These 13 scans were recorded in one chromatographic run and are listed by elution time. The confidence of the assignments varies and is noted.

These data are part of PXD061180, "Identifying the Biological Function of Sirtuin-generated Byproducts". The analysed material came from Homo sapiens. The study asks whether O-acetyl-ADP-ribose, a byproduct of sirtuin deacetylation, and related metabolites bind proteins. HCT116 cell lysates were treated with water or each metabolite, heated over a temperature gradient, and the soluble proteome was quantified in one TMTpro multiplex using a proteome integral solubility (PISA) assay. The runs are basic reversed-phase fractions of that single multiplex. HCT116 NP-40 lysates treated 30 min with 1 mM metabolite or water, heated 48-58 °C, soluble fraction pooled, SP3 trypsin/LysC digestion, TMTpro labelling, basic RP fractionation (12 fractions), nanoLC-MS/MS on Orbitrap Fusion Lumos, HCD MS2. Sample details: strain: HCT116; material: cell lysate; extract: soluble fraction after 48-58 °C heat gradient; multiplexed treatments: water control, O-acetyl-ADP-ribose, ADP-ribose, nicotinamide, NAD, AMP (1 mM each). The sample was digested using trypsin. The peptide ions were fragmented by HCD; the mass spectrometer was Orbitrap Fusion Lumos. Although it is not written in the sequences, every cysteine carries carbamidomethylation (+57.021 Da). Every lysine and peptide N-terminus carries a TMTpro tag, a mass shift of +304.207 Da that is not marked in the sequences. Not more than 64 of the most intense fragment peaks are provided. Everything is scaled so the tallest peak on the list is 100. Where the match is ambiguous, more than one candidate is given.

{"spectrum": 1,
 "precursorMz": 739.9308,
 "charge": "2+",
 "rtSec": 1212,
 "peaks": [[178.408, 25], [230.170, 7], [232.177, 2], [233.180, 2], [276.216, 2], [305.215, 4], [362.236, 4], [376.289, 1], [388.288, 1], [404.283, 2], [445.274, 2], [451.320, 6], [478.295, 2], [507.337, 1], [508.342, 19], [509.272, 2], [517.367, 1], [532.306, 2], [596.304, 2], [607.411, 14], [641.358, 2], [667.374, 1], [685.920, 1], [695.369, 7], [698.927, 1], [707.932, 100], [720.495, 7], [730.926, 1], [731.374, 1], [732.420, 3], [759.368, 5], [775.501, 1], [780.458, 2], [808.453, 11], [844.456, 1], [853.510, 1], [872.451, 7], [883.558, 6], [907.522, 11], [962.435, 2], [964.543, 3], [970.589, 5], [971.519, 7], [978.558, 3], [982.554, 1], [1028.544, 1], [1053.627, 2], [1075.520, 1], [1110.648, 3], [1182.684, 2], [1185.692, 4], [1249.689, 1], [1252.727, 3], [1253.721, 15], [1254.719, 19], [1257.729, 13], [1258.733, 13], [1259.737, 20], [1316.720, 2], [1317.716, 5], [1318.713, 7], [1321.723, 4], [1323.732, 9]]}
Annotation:
- y(1) +K, 451.320
- y(2) +G, 508.342
- y(3) +V, 607.411
- y(4) +I, 720.495
- y(5) +Y, 883.558
- y(6) +S, 970.589
- b(1) +G, 362.236
- b(2) +M[Oxidation], 509.272
- b(3) +S, 596.304
- b(4) +Y, 759.368
- b(5) +I, 872.451
- b(6) +V, 971.519
- b(7) +G, 1028.544
- y(7)-CH4SO, 1053.627
- b(2)-CH4SO, 445.274
- b(3)-CH4SO, 532.306
- b(4)-CH4SO, 695.369
- b(5)-CH4SO, 808.453
- b(6)-CH4SO, 907.522
- b(7)-CH4SO, 964.543
- a(4), 731.374
- a(5), 844.456
- p-CH4SO++, 707.932
- p-H2O++, 730.926
- tag ion, 305.215
Possible identities: {"GM[Oxidation]SYIVGK": 0.99}
Modifications: oxidation on M2
Chemical formula: C54[13C]14H113N11[15N]4O18S
From protein: 5'-nucleotidase domain-containing protein 3 (NT5DC3, Q86UY8)
Measured neutral mass: 1477.847 Da

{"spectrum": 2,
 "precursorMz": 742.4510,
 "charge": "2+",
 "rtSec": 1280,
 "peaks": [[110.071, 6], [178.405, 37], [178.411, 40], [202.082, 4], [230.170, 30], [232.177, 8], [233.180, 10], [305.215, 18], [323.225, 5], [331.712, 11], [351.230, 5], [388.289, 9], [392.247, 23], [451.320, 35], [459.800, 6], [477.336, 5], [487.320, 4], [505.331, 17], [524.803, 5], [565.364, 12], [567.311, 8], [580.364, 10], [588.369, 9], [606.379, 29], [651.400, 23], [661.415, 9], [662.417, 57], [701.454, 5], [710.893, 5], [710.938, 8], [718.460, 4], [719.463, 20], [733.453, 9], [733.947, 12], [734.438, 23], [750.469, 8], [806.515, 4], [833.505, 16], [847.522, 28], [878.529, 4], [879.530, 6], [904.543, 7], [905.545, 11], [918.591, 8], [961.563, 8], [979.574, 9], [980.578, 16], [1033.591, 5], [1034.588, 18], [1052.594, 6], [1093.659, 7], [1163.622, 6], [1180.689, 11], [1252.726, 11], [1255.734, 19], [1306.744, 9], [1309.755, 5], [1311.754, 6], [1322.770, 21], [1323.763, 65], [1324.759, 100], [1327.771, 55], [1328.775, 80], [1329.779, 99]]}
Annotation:
- y(1) +K, 451.320
- y(2) +E, 580.364
- y(3) +A, 651.400
- y(4) +V, 750.469
- y(5) +Q, 878.529
- y(6) +T, 979.574
- b(1) +S, 392.247
- b(2) +I, 505.331
- b(3) +T, 606.379
- b(4) +Q, 734.438
- b(5) +V, 833.505
- b(6) +A, 904.543
- b(7) +E, 1033.591
- y(6)-H2O, 961.563
- b(2)-H2O, 487.320
- b(3)-H2O, 588.369
- a(2), 477.336
- p-H2O++, 733.453
- p-NH3++, 733.947
- tag ion, 305.215
Possible identities: {"SITQVAEK": 0.99}
Modifications: only the fixed ones
Chemical formula: C53[13C]14H116N12[15N]4O20
From protein: E3 SUMO-protein ligase ZNF451 (ZNF451, Q9Y4E5)
Measured neutral mass: 1482.887 Da

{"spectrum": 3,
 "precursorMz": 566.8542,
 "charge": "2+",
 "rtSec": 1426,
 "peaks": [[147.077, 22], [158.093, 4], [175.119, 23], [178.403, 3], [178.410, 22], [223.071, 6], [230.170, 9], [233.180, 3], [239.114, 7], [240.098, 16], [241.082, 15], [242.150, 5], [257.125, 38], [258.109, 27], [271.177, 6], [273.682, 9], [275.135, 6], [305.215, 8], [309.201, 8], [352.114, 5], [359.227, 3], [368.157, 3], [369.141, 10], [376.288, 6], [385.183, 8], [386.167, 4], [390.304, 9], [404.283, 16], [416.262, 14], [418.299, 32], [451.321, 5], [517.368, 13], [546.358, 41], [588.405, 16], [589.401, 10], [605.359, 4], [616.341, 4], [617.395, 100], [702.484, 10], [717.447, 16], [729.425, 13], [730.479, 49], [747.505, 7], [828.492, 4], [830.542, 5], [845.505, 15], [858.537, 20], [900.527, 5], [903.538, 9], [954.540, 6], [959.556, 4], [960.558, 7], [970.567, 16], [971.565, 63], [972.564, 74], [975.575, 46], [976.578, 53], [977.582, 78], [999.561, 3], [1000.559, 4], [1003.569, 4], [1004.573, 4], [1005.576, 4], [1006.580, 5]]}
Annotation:
- y(1) +R, 175.119
- y(3) +QL, 416.262
- y(5) +AE, 616.341
- y(6) +L, 729.425
- b(1) +V, 404.283
- b(2) +L, 517.368
- b(3) +A, 588.405
- b(4) +E, 717.447
- b(5) +Q, 845.505
- y(1)-NH3, 158.093
- y(2)-NH3, 271.177
- a(1), 376.288
- tag ion, 305.215
Possible identities: {"VLAEQLR": 0.90}
Modifications: only the fixed ones
Chemical formula: C44[13C]7H90N12[15N]2O14
From protein: RecQ-mediated genome instability protein 2 (RMI2, Q96E14)
Measured neutral mass: 1131.694 Da

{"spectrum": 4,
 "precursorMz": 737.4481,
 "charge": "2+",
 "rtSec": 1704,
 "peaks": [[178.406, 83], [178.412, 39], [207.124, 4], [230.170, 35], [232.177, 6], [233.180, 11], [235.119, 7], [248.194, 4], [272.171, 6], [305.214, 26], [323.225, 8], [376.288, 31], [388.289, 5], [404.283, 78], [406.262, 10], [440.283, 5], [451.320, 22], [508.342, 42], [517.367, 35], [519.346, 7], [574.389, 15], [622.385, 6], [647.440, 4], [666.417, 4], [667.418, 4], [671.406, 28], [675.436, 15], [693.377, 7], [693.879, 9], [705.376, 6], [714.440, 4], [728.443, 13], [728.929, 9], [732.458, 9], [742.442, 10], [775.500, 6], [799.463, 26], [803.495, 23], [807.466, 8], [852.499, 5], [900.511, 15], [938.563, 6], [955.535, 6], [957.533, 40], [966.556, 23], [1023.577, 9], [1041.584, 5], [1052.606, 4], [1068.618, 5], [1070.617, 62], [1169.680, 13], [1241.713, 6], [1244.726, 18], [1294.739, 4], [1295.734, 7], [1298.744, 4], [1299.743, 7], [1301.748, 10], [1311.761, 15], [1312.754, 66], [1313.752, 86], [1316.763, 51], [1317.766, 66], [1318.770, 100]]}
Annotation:
- y(1) +K, 451.320
- y(2) +G, 508.342
- y(3) +Y, 671.406
- y(4) +A, 742.442
- y(5) +G, 799.463
- y(6) +T, 900.511
- y(7) +G, 957.533
- y(8) +L, 1070.617
- b(1) +V, 404.283
- b(2) +L, 517.367
- b(3) +G, 574.389
- b(4) +T, 675.436
- b(5) +G, 732.458
- b(6) +A, 803.495
- b(7) +Y, 966.556
- b(8) +G, 1023.577
- y(8)-H2O, 1052.606
- b(5)-H2O, 714.440
- a(1), 376.288
- a(4), 647.440
- a(6), 775.500
- a(7), 938.563
- p-H2O++, 728.443
- tag ion, 305.214
Possible identities: {"VLGTGAYGK": 0.99}
Modifications: only the fixed ones
Chemical formula: C55[13C]14H114N12[15N]4O18
Measured neutral mass: 1472.882 Da

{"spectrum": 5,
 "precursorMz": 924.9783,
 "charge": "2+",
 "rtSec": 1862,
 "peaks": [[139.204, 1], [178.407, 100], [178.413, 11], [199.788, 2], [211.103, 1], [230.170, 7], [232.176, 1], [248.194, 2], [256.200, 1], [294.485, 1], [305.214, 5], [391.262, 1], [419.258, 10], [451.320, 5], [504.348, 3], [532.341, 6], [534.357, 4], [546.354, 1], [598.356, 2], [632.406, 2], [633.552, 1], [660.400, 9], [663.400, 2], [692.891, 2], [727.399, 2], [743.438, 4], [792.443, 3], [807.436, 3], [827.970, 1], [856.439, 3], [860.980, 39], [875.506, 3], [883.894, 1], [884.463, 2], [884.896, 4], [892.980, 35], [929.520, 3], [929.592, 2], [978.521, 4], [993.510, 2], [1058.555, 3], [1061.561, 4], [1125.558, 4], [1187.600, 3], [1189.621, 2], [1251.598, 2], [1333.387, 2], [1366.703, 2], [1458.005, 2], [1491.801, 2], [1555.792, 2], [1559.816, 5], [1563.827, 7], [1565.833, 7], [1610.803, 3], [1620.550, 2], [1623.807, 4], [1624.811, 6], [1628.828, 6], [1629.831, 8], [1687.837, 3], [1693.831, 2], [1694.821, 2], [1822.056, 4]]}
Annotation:
- y(1) +K, 451.320
- y(2) +M[Oxidation], 598.356
- y(3) +E, 727.399
- y(4) +E, 856.439
- b(1) +N, 419.258
- b(2) +L, 532.341
- b(3) +Q, 660.400
- b(4) +M[Oxidation], 807.436
- b(5) +W, 993.510
- b(7) +EE, 1251.598
- y(2)-CH4SO, 534.357
- y(3)-CH4SO, 663.400
- y(4)-CH4SO, 792.443
- y(5)-CH4SO, 978.521
- y(6)-CH4SO, 1125.558
- y(8)-CH4SO, 1366.703
- b(4)-CH4SO, 743.438
- b(5)-CH4SO, 929.520
- b(6)-CH4SO, 1058.555
- b(7)-CH4SO, 1187.600
- a(1), 391.262
- a(2), 504.348
- a(3), 632.406
- p-CH4SO++, 892.980
- tag ion, 305.214
Possible identities: {"NLQM[Oxidation]WEEM[Oxidation]K": 0.90}
Modifications: oxidation on M4 and oxidation on M8
Chemical formula: C68[13C]14H131N15[15N]4O24S2
From protein: Bifunctional glutamate/proline--tRNA ligase (EPRS1, P07814)
Measured neutral mass: 1847.942 Da

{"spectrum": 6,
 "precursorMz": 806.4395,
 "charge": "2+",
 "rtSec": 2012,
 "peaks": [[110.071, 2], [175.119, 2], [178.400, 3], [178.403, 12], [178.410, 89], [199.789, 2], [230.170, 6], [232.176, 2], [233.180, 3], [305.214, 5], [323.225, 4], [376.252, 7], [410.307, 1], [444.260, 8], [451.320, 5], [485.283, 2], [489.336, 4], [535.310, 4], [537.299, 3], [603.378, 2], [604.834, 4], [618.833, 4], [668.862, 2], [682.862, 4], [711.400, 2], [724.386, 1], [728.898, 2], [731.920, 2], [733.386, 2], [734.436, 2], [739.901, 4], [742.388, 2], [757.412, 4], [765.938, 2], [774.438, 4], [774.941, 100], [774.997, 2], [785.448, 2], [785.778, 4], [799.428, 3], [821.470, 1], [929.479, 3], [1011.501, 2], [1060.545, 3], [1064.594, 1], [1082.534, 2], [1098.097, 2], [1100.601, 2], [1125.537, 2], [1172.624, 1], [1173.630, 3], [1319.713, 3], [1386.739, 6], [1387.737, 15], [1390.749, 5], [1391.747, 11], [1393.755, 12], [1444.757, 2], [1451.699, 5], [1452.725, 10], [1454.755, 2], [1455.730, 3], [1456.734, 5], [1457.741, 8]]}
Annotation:
- y(1) +R, 175.119
- b(1) +A, 376.252
- b(2) +I, 489.336
- b(5) +SSA, 734.436
- b(6) +S, 821.470
- y(5)-CH4SO, 485.283
- y(12)-CH4SO, 1172.624
- p-CH4SO++, 774.438
- tag ion, 305.214
Possible identities: {"AISSASIEGLM[Oxidation]GR": 0.90}
Modifications: oxidation on M11
Chemical formula: C61[13C]7H119N17[15N]2O23S
From protein: Nuclear receptor corepressor 2 (NCOR2, Q9Y618)
Measured neutral mass: 1610.864 Da

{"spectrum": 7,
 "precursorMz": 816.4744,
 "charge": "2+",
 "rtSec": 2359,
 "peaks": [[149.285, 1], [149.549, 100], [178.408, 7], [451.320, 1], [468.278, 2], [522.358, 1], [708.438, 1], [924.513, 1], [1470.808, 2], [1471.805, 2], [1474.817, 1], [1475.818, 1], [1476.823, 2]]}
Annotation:
- y(1) +K, 451.320
- y(2) +A, 522.358
- y(3) +W, 708.438
- b(1) +Y, 468.278
- b(5), 924.513
Possible identities: {"YLSQQWAK": 0.90}
Modifications: only the fixed ones
Chemical formula: C64[13C]14H120N14[15N]4O19
From protein: General transcription factor IIF subunit 2 (GTF2F2, P13984)
Measured neutral mass: 1630.934 Da

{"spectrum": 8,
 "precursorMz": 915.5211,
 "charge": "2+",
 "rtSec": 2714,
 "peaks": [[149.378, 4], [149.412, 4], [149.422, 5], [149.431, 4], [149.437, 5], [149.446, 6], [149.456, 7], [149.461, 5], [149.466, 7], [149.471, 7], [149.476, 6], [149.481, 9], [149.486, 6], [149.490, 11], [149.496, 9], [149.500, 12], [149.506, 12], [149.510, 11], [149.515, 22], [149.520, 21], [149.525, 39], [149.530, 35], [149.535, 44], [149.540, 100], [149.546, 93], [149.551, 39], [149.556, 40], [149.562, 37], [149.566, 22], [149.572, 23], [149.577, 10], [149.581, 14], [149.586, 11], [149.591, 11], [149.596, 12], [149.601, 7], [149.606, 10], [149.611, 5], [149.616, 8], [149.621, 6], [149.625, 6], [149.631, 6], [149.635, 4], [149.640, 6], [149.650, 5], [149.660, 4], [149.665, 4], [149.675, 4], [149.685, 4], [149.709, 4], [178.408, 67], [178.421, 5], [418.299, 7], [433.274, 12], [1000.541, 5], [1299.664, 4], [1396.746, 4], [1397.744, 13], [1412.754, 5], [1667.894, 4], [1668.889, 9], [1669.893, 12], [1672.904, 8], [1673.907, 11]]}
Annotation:
- y(14), 1299.664
- y(15) +L, 1412.754
- b(1) +L, 418.299
Possible identities: {"LLASSPALPSSGAQAR": 0.60, "another sequence or form": 0.40}
Measured neutral mass: 1829.028 Da

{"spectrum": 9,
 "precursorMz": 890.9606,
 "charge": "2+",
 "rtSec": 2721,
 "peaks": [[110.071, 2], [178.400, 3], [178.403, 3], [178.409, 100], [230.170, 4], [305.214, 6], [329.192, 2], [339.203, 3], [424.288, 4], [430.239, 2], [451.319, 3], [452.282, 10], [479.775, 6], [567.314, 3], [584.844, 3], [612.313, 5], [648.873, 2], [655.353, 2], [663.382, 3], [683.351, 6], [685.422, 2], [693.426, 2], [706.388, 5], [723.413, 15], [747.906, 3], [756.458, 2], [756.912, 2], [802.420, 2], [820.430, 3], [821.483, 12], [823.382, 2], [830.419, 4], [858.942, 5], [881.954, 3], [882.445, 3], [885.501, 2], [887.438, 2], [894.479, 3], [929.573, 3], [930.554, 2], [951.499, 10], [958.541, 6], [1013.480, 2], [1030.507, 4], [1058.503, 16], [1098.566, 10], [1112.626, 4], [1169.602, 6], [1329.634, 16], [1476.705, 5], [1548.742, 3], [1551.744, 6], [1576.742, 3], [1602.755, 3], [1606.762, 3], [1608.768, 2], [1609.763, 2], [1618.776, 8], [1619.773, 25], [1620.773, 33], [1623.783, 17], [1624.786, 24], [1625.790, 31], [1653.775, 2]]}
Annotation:
- y(3) +GPR, 329.192
- y(4) +T, 430.239
- y(7) +PPV, 723.413
- y(9) +GN, 894.479
- y(10) +G, 951.499
- y(11) +F, 1098.566
- y(12) +A, 1169.602
- y(13) +C, 1329.634
- b(1) +F, 452.282
- b(2) +C, 612.313
- b(3) +A, 683.351
- b(4) +F, 830.419
- b(5) +G, 887.438
- b(7) +GN, 1058.503
- y(7)-NH3, 706.388
- y(8)-NH3, 820.430
- a(1), 424.288
- a(3), 655.353
- a(4), 802.420
- a(7), 1030.507
- p-H2O++, 881.954
- p-NH3++, 882.445
- tag ion, 305.214
Possible identities: {"FCAFGGNPPVTGPR": 0.99}
Modifications: only the fixed ones
Chemical formula: C74[13C]7H122N20[15N]2O21S
From protein: DNA-directed RNA polymerase I subunit RPA34 (POLR1G, O15446)
Measured neutral mass: 1779.907 Da

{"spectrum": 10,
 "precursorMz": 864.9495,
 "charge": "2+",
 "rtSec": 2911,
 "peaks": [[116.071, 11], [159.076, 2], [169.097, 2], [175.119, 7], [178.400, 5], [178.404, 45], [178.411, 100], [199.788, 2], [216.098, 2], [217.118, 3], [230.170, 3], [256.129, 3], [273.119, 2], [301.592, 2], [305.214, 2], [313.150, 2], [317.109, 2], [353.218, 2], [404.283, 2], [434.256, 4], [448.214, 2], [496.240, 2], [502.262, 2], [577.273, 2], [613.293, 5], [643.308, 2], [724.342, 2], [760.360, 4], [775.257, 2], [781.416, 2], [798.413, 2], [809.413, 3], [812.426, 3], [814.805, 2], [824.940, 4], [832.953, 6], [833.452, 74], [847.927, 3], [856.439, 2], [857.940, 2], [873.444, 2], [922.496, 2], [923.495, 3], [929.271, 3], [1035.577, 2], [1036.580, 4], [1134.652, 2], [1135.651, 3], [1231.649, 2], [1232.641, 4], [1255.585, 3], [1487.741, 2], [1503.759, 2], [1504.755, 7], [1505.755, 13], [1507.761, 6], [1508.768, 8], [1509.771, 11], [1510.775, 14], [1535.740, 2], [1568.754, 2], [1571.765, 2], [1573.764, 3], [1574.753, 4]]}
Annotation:
- y(1) +R, 175.119
- y(4) +GTD, 448.214
- b(1) +E, 434.256
- b(4) +FNN, 809.413
- b(5) +L, 922.496
- b(6) +L, 1035.577
- b(7) +V, 1134.652
- y(2)-NH3, 273.119
- y(11)-CH4SO, 1231.649
- a(4), 781.416
- p-CH4SO++, 832.953
- p-NH3++, 856.439
- tag ion, 305.214
Possible identities: {"EFNNLLVM[Oxidation]GTDR": 0.90}
Modifications: oxidation on M8
Chemical formula: C68[13C]7H122N18[15N]2O24S
From protein: Liprin-alpha-1 (PPFIA1, Q13136)
Measured neutral mass: 1727.884 Da

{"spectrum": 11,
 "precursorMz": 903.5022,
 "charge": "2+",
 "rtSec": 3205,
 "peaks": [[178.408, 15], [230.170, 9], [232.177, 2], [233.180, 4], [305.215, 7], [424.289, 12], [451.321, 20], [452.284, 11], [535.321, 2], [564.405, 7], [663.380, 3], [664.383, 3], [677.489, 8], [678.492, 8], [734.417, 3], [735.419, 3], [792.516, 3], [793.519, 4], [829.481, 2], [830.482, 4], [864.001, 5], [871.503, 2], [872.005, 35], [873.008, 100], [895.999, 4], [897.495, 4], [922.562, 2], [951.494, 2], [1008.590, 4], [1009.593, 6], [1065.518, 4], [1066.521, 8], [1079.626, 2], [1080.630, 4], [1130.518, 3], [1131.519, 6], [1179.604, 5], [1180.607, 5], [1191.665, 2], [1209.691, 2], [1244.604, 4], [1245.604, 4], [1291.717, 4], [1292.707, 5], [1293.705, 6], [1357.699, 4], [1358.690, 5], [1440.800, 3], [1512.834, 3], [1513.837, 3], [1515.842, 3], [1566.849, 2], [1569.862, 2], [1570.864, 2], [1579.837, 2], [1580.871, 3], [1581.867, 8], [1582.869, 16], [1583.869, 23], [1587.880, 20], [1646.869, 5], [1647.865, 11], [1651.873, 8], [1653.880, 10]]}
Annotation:
- y(1) +K, 451.321
- y(2) +L, 564.405
- y(3) +L, 677.489
- y(4) +D, 792.516
- y(6) +SE, 1008.590
- y(7) +A, 1079.626
- b(1) +F, 452.284
- b(2)-CH4SO, 535.321
- b(3)-CH4SO, 663.380
- b(4)-CH4SO, 734.417
- b(7)-CH4SO, 1065.518
- a(1), 424.289
- p-CH4SO++, 871.503
- tag ion, 305.215
Possible identities: {"FM[Oxidation]QASEDLLK": 0.90}
Modifications: oxidation on M2
Chemical formula: C68[13C]14H134N14[15N]4O24S
Measured neutral mass: 1804.990 Da

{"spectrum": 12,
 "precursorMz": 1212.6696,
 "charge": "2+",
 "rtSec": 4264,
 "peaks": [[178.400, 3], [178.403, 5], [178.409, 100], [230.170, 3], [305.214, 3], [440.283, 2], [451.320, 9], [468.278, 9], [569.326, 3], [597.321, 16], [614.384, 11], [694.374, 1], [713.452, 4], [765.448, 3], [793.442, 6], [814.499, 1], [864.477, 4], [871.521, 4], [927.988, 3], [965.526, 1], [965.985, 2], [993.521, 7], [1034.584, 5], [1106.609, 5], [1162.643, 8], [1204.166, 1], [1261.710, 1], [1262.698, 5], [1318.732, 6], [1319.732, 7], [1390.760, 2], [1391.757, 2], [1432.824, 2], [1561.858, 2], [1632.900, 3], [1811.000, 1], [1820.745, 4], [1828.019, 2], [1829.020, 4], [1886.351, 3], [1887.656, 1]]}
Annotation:
- y(1) +K, 451.320
- y(2) +Y, 614.384
- y(3) +V, 713.452
- y(4) +T, 814.499
- y(5) +G, 871.521
- y(6) +Y, 1034.584
- y(8) +GA, 1162.643
- y(9) +V, 1261.710
- y(10) +G, 1318.732
- y(15), 1828.019
- b(1) +Y, 468.278
- b(2) +E, 597.321
- b(3) +P, 694.374
- b(4) +V, 793.442
- b(5) +A, 864.477
- b(6) +E, 993.521
- b(7) +I, 1106.609
- b(9) +GV, 1262.698
- b(11) +GA, 1390.760
- y(15)-NH3, 1811.000
- a(1), 440.283
- a(2), 569.326
- a(4), 765.448
- a(6), 965.526
- p-NH3++, 1204.166
- tag ion, 305.214
- y(10) 13C, 1319.732
- b(11) 13C, 1391.757
- y(15) 13C, 1829.020
Possible identities: {"YEPVAEIGVGAYGTVYK": 0.99}
Modifications: only the fixed ones
Chemical formula: C101[13C]14H176N20[15N]4O32
From protein: Cyclin-dependent kinase 4 (CDK4, P11802)
Measured neutral mass: 2423.325 Da

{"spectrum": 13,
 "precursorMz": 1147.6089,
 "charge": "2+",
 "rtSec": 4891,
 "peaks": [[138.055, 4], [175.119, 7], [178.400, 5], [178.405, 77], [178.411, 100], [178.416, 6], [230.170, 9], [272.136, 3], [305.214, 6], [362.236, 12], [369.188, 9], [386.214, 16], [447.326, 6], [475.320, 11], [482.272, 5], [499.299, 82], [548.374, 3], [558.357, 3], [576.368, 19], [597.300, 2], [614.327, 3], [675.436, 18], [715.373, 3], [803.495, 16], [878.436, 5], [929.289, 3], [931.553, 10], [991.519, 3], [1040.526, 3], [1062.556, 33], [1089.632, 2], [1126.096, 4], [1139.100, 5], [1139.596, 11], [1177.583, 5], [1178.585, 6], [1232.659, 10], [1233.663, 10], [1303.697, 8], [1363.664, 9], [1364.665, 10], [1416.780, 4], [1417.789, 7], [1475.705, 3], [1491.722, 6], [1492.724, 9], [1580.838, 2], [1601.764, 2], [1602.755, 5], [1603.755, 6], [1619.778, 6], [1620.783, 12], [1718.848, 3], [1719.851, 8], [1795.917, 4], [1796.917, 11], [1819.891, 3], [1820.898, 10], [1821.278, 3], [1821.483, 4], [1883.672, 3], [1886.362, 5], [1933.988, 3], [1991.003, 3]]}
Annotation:
- y(1) +R, 175.119
- y(3) +PN, 386.214
- y(4) +L, 499.299
- y(5) +D, 614.327
- y(6) +T, 715.373
- y(7) +Y, 878.436
- y(8) +L, 991.519
- y(9) +A, 1062.556
- y(10) +D, 1177.583
- y(11) +W, 1363.664
- y(12) +Q, 1491.722
- y(13) +Q, 1619.778
- y(14) +V, 1718.848
- y(15) +T, 1819.891
- b(1) +G, 362.236
- b(2) +L, 475.320
- b(3) +T, 576.368
- b(4) +V, 675.436
- b(5) +Q, 803.495
- b(6) +Q, 931.553
- b(8) +WD, 1232.659
- b(9) +A, 1303.697
- b(10) +L, 1416.780
- b(13) +YTD, 1795.917
- y(2)-NH3, 272.136
- y(3)-NH3, 369.188
- y(4)-NH3, 482.272
- y(5)-NH3, 597.300
- y(13)-H2O, 1601.764
- y(13)-NH3, 1602.755
- b(3)-H2O, 558.357
- a(2), 447.326
- a(3), 548.374
- p-NH3++, 1139.100
- tag ion, 305.214
- p-NH3++ 13C, 1139.596
- y(10) 13C, 1178.585
- b(8) 13C, 1233.663
- y(11) 13C, 1364.665
- b(10) 13C, 1417.789
- y(12) 13C, 1492.724
- y(13)-NH3 13C, 1603.755
Possible identities: {"GLTVQQWDALYTDLPNR": 0.99}
Modifications: only the fixed ones
Chemical formula: C97[13C]7H161N25[15N]2O31
From protein: Phosphoacetylglucosamine mutase (PGM3, O95394)
Measured neutral mass: 2293.203 Da